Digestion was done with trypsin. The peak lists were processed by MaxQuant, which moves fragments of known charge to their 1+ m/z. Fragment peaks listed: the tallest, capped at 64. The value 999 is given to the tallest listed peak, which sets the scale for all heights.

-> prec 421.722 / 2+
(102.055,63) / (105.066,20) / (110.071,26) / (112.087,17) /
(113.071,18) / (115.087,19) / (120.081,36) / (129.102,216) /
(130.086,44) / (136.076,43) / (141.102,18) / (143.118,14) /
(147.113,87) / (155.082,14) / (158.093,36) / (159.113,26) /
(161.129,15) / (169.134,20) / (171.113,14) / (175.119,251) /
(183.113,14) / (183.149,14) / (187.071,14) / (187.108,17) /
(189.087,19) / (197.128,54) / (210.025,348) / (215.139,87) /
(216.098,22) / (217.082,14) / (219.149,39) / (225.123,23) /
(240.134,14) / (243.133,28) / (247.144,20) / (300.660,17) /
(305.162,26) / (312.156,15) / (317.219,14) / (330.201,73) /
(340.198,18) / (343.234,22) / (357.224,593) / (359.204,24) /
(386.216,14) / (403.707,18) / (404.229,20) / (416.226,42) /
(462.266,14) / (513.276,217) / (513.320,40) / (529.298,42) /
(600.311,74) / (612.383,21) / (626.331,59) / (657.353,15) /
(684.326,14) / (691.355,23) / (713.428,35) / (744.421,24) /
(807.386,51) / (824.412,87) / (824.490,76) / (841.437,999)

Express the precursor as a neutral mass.
That works out to 841.429 Da: (m/z − 1.00728) × 2.

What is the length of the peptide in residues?
Number of residues: 8.

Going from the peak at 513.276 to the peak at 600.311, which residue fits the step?
Peak-to-peak difference 87.035; matches serine (S), residue mass 87.032.

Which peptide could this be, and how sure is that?
- ELSPGPSR [firm]

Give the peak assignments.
{"a(1)": 102.06, "imm(R-NH3)": 112.09, "y(1)-NH3": 158.09, "y(1)": 175.12, "a(2)": 215.14, "b(2)-H2O": 225.12, "b(2)": 243.13, "y(6)(2+)": 300.66, "b(3)-H2O": 312.16, "y(3)": 359.20, "y(4)": 416.23, "y(5)": 513.28, "y(6)": 600.31}

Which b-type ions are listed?
b2.

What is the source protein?
Heterogeneous nuclear ribonucleoprotein 1-like (LOC104217335, A0A1U7VTY2, Nicotiana sylvestris), residues 187 to 194; the same sequence is also encoded elsewhere (other genes: 1).

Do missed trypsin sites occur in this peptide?
Missed sites: 0.

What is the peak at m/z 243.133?
m/z 243.133 is b(2): the first 2 residues (EL), charge 1+.